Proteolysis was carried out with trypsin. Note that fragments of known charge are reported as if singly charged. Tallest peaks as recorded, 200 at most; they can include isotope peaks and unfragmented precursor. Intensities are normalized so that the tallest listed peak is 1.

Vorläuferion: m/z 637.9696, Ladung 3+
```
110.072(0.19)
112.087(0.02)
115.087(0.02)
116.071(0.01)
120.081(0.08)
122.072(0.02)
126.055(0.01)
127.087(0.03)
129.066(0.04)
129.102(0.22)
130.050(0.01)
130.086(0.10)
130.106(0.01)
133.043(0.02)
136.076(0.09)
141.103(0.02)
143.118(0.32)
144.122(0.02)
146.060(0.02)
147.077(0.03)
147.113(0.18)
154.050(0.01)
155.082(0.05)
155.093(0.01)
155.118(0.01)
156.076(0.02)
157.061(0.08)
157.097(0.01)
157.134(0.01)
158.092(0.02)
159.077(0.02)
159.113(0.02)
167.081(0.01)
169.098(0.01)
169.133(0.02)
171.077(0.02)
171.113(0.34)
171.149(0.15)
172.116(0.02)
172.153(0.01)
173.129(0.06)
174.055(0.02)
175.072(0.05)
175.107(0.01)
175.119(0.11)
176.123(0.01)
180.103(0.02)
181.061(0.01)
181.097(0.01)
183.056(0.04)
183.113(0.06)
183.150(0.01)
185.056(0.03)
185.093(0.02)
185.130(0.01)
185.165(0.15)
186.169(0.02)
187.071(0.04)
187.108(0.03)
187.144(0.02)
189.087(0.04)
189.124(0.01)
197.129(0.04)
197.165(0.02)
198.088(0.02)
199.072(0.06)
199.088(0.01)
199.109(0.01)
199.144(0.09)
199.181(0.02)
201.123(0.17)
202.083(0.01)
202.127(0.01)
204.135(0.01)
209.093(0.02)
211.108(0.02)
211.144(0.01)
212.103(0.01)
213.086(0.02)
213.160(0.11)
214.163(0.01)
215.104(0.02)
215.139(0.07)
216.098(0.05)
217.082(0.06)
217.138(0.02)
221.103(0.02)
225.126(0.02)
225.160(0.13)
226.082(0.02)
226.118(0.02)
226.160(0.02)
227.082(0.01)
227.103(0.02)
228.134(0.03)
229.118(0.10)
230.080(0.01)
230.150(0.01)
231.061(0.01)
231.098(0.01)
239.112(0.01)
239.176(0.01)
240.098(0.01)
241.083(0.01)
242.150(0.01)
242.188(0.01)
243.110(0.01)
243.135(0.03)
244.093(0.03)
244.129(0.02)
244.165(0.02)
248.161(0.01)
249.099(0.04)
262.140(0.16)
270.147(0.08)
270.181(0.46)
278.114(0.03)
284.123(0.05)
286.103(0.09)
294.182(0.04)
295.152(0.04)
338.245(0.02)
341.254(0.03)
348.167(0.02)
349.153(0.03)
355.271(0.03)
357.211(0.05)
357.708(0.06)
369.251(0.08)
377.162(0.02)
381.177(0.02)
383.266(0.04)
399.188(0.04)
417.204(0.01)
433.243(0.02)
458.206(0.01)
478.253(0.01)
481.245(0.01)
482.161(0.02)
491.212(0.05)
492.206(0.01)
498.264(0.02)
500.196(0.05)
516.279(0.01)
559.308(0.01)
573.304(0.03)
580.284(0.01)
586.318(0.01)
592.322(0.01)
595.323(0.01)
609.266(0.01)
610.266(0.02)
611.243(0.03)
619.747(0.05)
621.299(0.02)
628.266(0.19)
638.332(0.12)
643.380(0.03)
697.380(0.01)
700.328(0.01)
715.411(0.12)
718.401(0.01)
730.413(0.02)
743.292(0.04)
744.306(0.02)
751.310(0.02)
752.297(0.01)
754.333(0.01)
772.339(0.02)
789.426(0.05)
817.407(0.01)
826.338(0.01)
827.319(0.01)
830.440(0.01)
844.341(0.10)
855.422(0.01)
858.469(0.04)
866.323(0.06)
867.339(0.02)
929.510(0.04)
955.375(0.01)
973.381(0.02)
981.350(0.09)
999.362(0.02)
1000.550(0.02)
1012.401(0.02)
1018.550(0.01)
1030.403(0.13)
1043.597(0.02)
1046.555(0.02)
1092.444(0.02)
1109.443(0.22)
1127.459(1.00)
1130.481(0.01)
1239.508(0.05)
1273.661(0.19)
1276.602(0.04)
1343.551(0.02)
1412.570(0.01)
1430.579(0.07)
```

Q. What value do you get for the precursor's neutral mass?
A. With 1.00728 as the proton mass, (m/z − 1.00728) × 3 = 1910.887 Da.

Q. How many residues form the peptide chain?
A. Length: 18 residues.

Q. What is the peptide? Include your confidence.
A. GLVVLSSEPGETDHNN(deam)DK
Probability correct: 0.85
Alternative assignments: GLVVLSSEPGETDHN(deam)NDK (confidence 0.10)
The doubt is over which residue is modified.

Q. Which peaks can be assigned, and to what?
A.
imm H	110.072
internal-PG-CO	127.087
y1-H2O	129.102
y1-NH3	130.086
y1-H2O isotope	130.106
a2	143.118
a2 isotope	144.122
internal-SS-CO	147.077
y1	147.113
internal-PG	155.082
internal-SS-H2O	157.061
internal-GE-CO	159.077
b2	171.113
internal-VV-CO	171.149
b2 isotope	172.116
internal-VV-CO isotope	172.153
internal-LS-CO	173.129
internal-SS	175.072
internal-LS-H2O	183.113
internal-LV-CO	185.165
internal-LV-CO isotope	186.169
internal-GE	187.071
y3++	189.087
internal-SE-H2O	199.072
internal-EP-CO	199.109
internal-VV	199.144
internal-LS	201.123
internal-LS isotope	202.127
internal-EP-H2O	209.093
internal-ET-H2O	213.086
internal-LV	213.160
internal-LV isotope	214.163
internal-SE	217.082
internal-EP	227.103
internal-N(deam)D	231.061
internal-ET	231.098
a3	242.188
y2-H2O	244.129
y2	262.140
b3	270.181
internal-EPG	284.123
a4	341.254
b4	369.251
y3	377.162
internal-DHNN(deam)	482.161
y4	491.212
internal-PGETD	500.196
y5-H2O	610.266
y5-NH3	611.243
y11-H2O++	619.747
y5	628.266
y6	743.292
y14++	772.339
y7-H2O	826.338
y7-NH3	827.319
y7	844.341
y8-H2O	955.375
y8	973.381
y9-H2O	1012.401
y9	1030.403
y10-H2O	1109.443
y10	1127.459
y12	1343.551
y13-H2O	1412.570
y13	1430.579

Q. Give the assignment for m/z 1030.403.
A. Peak m/z 1030.403 -> y9: the last 9 residues (GETDHNNDK), charge 1+.

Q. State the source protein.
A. SUMO-activating enzyme subunit (LOC118272617, A0A2H1V9X0, Spodoptera frugiperda), residues 480 to 497 (shared; other genes: 1).

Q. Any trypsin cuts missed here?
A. It has none.

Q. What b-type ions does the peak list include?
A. b2, b3 and b4.